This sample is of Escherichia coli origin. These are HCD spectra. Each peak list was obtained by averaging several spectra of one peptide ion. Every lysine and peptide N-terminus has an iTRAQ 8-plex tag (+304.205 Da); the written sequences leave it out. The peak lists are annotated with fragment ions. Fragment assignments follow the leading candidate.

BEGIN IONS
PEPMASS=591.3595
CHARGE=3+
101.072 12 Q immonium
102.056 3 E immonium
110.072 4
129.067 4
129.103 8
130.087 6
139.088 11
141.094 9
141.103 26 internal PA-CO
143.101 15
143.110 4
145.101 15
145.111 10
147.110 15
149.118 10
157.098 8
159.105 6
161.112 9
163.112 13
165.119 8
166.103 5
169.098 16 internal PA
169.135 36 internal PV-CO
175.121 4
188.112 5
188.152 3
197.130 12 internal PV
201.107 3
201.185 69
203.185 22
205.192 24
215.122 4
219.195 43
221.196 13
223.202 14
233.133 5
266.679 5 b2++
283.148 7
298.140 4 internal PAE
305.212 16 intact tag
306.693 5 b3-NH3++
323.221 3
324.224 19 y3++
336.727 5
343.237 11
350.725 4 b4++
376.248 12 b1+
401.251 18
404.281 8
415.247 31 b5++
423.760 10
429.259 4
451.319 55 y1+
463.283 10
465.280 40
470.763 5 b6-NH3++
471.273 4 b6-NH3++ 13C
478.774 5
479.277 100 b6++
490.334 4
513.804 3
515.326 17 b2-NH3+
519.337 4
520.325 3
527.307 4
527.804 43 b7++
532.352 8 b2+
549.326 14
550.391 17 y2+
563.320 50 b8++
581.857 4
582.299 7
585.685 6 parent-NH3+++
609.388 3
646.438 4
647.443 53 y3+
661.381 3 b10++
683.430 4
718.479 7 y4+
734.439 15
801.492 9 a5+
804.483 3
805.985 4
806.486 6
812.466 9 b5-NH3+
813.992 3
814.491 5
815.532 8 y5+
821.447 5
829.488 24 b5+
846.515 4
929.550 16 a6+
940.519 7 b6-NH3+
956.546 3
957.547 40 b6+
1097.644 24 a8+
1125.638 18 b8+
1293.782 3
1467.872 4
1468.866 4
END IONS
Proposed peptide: ARPAEQPAPVK
Probability: 99%
Mods: only the fixed ones; Elemental formula: C65[13C]14H134N22[15N]2O21; Calculated monoisotopic mass: 1771.0566 Da; Source protein: Tail-specific protease (prc, P23865); Position in protein: 672-682; Taxon: Escherichia coli